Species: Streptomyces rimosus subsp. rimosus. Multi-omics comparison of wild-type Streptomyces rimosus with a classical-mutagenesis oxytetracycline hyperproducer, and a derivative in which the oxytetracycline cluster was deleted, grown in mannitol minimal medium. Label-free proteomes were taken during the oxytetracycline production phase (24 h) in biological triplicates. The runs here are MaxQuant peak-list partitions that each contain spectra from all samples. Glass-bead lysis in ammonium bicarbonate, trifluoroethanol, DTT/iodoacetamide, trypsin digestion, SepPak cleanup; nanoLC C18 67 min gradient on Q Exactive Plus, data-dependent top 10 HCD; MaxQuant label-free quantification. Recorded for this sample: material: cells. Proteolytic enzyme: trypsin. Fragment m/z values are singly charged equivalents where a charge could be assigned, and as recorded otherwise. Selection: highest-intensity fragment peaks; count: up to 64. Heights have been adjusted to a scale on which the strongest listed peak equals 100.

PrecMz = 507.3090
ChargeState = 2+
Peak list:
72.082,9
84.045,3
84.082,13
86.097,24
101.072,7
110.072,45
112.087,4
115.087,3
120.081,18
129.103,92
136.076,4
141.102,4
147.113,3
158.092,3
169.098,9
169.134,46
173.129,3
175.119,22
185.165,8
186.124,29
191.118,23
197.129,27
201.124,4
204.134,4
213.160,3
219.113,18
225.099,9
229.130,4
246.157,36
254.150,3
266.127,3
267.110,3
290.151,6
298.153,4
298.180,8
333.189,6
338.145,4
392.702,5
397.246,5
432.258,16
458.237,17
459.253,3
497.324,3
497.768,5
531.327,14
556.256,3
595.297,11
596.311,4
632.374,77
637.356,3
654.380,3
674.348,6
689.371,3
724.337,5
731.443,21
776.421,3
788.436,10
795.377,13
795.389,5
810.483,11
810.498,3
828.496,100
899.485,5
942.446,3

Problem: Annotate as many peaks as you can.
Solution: y1 at 175.119, y3 at 333.189, y4 at 432.258, y5 at 531.327, y6 at 632.374, y7 at 731.443, y8 at 828.496, b2 at 186.124, y1-NH3 at 158.092, y8-H2O at 810.483, b2-NH3 at 169.098, internal PVT at 298.180, internal PVTV at 397.246, immonium V at 72.082, immonium K-NH3 at 84.082, immonium R-NH3 at 112.087

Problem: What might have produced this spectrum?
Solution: GKPVTVVASR
Conf.: secure, 98%

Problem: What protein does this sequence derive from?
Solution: FMN dependent NADH:quinone oxidoreductase (azoR1, A0ABY3Z2Q8), residues 128 to 137.